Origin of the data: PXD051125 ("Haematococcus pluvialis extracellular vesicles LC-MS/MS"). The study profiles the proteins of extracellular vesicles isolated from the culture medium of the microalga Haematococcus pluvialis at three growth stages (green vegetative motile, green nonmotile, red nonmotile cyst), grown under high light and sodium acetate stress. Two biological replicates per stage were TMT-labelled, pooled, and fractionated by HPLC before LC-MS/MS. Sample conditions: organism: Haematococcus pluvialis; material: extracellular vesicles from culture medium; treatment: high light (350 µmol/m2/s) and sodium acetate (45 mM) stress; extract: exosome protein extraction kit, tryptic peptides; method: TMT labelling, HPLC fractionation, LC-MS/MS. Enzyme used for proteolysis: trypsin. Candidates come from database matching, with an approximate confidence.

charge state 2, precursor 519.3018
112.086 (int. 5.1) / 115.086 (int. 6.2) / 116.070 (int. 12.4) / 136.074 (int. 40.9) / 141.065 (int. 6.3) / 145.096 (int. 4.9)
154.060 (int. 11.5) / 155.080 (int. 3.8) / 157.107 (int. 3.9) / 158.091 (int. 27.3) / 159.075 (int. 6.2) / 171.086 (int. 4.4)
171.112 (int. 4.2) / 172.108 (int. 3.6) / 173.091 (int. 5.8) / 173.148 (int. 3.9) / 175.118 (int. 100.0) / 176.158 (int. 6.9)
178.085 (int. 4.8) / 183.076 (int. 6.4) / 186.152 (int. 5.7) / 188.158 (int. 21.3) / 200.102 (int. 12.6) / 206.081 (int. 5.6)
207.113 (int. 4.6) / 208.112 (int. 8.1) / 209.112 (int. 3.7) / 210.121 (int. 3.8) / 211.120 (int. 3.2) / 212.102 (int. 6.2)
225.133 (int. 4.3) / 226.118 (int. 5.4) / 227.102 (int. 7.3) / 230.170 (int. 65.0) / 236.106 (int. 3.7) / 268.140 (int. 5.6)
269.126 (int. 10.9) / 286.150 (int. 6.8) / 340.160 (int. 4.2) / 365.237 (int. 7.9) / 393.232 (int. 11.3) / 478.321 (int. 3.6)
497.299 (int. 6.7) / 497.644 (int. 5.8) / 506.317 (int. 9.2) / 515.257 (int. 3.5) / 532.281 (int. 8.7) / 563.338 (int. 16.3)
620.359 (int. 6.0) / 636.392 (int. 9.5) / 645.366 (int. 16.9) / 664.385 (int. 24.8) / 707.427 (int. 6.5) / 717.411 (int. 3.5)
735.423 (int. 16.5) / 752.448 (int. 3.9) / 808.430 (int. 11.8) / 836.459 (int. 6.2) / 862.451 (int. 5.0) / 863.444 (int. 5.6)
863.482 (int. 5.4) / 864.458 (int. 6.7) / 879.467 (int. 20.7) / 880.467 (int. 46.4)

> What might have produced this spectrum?
[TMT6plex]-YLGTAQR - 0.99

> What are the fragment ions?
R-NH3 immonium = 112.09; Y immonium = 136.07; internal-GT-H2O = 141.07; internal-TA-CO = 145.10; internal-TA-H2O = 155.08; y1-H2O = 157.11; y1-NH3 = 158.09; internal-GT = 159.08; internal-LG = 171.11; internal-AQ-CO = 172.11; internal-TA = 173.09; y1 = 175.12; internal-AQ = 200.10; intact tag = 230.17; y2-NH3 = 286.15; a1 = 365.24; b1 = 393.23; a2 = 478.32; b2 = 506.32; y5-NH3 = 515.26; y5 = 532.28; b3 = 563.34; a4 = 636.39; y6 = 645.37; b4 = 664.39; a5 = 707.43; b5-H2O = 717.41; b5 = 735.42; b6 = 863.48